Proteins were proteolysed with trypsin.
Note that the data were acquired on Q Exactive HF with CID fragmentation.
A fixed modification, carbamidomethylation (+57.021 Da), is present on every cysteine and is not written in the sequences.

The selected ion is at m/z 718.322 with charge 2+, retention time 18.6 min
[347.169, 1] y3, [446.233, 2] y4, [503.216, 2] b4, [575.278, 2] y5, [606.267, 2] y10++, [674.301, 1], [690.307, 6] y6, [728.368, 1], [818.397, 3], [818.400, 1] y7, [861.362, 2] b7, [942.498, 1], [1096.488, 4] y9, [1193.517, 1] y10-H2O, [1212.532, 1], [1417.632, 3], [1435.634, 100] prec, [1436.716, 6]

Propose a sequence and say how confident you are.
(pyro)-QLDYDKDEVGDR (0.99)

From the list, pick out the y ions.
y3, y4, y5, y6, y7, y9 and y10.

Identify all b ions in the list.
b4 and b7.

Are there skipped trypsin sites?
Uncut after K6; total 1.

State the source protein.
Thrombospondin-2 (Thbs2, Q03350), residues 764 to 775.